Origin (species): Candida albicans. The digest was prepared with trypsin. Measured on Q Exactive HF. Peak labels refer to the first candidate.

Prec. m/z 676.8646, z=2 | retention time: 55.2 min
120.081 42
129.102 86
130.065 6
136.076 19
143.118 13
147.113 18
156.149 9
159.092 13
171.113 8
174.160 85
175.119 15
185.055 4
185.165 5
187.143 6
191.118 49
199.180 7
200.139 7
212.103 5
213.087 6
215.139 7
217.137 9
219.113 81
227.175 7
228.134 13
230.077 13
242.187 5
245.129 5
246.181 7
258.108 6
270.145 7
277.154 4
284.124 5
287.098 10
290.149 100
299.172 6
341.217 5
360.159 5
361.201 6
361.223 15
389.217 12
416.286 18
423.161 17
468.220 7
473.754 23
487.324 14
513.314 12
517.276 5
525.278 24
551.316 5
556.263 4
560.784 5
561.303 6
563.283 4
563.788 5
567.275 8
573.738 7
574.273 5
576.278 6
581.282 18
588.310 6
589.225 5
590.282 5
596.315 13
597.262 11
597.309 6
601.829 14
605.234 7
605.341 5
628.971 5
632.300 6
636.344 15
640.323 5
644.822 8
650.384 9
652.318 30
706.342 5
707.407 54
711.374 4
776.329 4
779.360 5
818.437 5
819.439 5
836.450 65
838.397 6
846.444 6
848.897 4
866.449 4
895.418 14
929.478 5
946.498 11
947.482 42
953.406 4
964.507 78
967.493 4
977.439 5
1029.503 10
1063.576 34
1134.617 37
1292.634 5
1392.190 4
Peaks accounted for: 147.113 (y1 +K), 246.181 (y2 +V), 416.286 (y4 +GL), 487.324 (y5 +A), 650.384 (y6 +Y), 707.407 (y7 +G), 836.450 (y8 +E), 964.507 (y9 +Q), 1063.576 (y10 +V), 1134.617 (y11 +A), 219.113 (b2 +AF), 290.149 (b3 +A), 389.217 (b4 +V), 517.276 (b5 +Q), 129.102 (y1-H2O), 818.437 (y8-H2O), 946.498 (y9-H2O), 947.482 (y9-NH3), 473.754 (y9-H2O^2), 977.439 (b10-NH3), 191.118 (a2), 361.223 (a4), 143.118 (internal-AV-CO), 171.113 (internal-AV), 200.139 (internal-VQ-CO), 228.134 (internal-VQ), 258.108 (internal-QE), 299.172 (internal-AVQ), 341.217 (internal-AGLV), 120.081 (imm. F), 136.076 (imm. Y), 819.439 (y8-H2O isotope)
Assignment: AFAVQEGYAGLVK
Certainty: confident
Formula: C63H97N15O18
Calculated monoisotopic mass: 1351.7136 Da
Mass error: +0.8 ppm
Explained intensity: 60%
Measured neutral mass: 1351.715 Da